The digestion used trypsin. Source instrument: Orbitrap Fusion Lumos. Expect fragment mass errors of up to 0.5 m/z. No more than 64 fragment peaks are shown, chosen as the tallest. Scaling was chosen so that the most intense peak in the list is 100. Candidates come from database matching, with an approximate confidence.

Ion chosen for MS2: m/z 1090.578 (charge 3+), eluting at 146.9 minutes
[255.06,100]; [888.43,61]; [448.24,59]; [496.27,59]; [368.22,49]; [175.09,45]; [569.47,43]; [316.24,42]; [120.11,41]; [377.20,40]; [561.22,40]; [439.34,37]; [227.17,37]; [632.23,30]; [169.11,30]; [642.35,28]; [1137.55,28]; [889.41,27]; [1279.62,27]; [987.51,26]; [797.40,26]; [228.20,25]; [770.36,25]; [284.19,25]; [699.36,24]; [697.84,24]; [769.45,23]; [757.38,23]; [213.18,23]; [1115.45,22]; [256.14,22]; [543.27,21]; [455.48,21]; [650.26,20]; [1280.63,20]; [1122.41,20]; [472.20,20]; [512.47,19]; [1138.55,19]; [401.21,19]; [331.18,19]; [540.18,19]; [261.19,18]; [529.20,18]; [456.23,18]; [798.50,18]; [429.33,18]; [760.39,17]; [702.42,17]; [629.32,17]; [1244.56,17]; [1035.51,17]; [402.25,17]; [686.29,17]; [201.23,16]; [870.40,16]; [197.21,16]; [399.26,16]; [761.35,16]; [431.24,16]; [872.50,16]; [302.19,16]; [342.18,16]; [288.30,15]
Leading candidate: [+26.0157]-VEIAGPGFINIFLEPAFLAEQVQQALASDR, probability 0.90
Modified residues: an acetaldehyde adduct on the N-terminus; Monoisotopic mass: 3268.7132 Da; Intensity explained: 54%; Cleavages seen: 18 of 29; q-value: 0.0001
Peaks accounted for:
  255.06 b2
  888.43 y8
  448.24 y4
  496.27 b5
  368.22 b3
  175.09 y1
  569.47 b11++
  120.11 immonium F
  377.20 y3
  561.22 y5
  439.34 b4
  227.17 a2
  632.23 y6
  1137.55 b11
  889.41 y8 M+1
  987.51 y9
  797.40 b8
  769.45 a8
  1115.45 y10
  543.27 y5-H2O
  650.26 b7
  1138.55 b11 M+1
  760.39 y7
  1244.56 y11
  870.40 y8-H2O
  872.50 y16++